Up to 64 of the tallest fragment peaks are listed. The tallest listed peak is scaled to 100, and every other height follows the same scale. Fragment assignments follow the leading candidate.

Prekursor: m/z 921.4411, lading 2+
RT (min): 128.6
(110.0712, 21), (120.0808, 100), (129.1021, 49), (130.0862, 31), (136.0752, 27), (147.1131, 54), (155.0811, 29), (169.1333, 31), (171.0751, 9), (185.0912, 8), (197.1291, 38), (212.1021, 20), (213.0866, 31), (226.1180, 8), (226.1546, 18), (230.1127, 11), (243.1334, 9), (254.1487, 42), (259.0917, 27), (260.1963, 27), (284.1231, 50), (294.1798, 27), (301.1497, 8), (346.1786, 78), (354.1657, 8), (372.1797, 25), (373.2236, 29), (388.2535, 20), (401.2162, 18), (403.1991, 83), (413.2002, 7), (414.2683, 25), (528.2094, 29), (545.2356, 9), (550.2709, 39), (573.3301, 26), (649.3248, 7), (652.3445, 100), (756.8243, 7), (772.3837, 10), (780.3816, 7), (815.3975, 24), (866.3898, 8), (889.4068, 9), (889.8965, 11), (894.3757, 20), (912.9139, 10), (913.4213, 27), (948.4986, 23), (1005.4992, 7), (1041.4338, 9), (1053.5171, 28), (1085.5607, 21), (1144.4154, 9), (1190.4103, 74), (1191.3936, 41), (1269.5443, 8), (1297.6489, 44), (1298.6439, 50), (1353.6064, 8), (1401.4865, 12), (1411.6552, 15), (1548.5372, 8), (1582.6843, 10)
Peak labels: [(120.0808, "immonium F"), (147.1131, "y1"), (1298.6439, "y12 iso1"), (284.1231, "b3"), (129.1021, "y1-H2O"), (1297.6489, "y12"), (130.0862, "y1-NH3"), (213.0866, "b2"), (528.2094, "b5-NH3"), (260.1963, "y2"), (573.3301, "y6"), (815.3975, "y15(2+)"), (948.4986, "y9"), (1085.5607, "y10"), (110.0712, "immonium H"), (894.3757, "b8"), (388.2535, "y4"), (1582.6843, "b15"), (912.9139, "precursor-NH3(2+)"), (545.2356, "b5"), (1041.4338, "b9"), (1269.5443, "b11"), (185.0912, "a2"), (649.3248, "y12(2+)")]
Top candidate: PDAFNPDHFLDANGALK, fairly confident
PTMs: none
Molecular formula: C83H120N22O26
Matched intensity: 41%
Bond coverage: 10 of 16
Source protein: Cytochrome P450 2B6 (CYP2B6, P20813)
Location: 405-421

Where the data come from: Species sampled: Homo sapiens. Sample conditions: method: Q Exactive, LC-MS/MS. Protease used: trypsin. Fragmented using HCD.